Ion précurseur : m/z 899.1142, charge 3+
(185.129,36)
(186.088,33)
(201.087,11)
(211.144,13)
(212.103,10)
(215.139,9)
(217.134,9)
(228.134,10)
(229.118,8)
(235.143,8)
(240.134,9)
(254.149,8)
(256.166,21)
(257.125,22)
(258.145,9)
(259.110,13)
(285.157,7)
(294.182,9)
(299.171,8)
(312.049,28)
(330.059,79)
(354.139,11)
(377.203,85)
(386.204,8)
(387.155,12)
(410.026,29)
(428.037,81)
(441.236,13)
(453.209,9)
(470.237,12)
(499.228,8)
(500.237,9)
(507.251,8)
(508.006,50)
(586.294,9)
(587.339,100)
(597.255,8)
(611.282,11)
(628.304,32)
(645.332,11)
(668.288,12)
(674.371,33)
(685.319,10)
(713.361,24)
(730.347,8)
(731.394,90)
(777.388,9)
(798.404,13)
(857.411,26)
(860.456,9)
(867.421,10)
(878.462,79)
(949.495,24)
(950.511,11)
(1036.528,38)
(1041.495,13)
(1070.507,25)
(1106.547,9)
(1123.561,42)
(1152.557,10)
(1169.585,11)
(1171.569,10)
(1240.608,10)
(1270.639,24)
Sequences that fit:
1. LAAEDANLSAGGVANAFSSAFGSPITEK (confident, 99%)
Modifications: none | Elemental formula: C117H183N31O42 | Explained intensity: 60% | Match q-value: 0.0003 | Observed mass: 2694.321 Da
Annotated peaks: 185.129: b_2 | 186.088: AN internal | 201.087: AE internal | 211.144: PI internal | 215.139: IT internal | 228.134: NL internal | 256.166: b_3 | 257.125: ANA internal | 258.145: y_2-18 | 285.157: VAN internal | 299.171: ANL internal | 377.203: y_3 | 386.204: ANLS internal | 441.236: PITE internal | 500.237: b_5 | 587.339: y_5 | 668.288: b_7-17 | 674.371: y_6 | 685.319: b_7 | 731.394: y_7 | 798.404: b_8 | 860.456: y_8-18 | 867.421: b_9-18 | 878.462: y_8 | 949.495: y_9 | 1036.528: y_10 | 1070.507: b_12 | 1106.547: y_11-17 | 1123.561: y_11 | 1152.557: b_13-17 | 1169.585: b_13 | 1240.608: b_14 | 1270.639: y_12

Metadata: The analysed material came from Klebsiella pneumoniae. Sample details: extract: phosphopeptide enrichment. Proteolytic enzyme: trypsin. Instrument: TripleTOF 5600.